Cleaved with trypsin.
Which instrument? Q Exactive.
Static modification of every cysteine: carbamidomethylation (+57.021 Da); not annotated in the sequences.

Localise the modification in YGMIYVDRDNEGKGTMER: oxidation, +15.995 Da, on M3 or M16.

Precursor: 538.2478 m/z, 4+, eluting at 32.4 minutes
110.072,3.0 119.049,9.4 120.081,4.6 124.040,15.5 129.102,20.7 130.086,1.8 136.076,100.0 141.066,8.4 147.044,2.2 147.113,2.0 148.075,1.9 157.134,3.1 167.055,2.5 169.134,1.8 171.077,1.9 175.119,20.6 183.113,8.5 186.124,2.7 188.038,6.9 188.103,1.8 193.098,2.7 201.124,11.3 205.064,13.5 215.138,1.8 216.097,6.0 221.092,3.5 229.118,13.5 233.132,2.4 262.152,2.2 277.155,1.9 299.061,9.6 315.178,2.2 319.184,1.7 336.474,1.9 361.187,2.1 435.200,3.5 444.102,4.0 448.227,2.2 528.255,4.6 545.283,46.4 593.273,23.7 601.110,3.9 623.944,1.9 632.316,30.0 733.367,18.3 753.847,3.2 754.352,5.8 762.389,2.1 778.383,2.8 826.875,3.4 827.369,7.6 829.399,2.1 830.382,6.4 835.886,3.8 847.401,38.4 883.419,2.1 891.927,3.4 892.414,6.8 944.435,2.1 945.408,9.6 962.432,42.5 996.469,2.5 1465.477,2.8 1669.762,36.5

What is seen for y3 at 435.200, y5 at 593.273 and y14 at 1669.762 fits M3 and does not fit M16. Answer: M3 (YGM[Oxidation]IYVDRDNEGKGTMER).

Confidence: 0.99
Annotation: 136.076 = imm. Y | 1669.762 = y14 | 593.273 = y5 | 175.119 = y1 | 435.200 = y3 | 221.092 = b2 | 826.875 = y14-17^2 | 891.927 = y15^2 | 753.847 = y13^2 | 778.383 = y7 | 193.098 = a2 | 996.469 = b8-18 | 883.419 = y15-17^2 | 361.187 = y6^2
Looks chimeric with: IDNTSPSWR, charge 2, m/z 538.26; its peaks: 229.118 = b2 | 545.283 = y4 | 632.316 = y5 | 733.367 = y6 | 847.401 = y7 | 962.432 = y8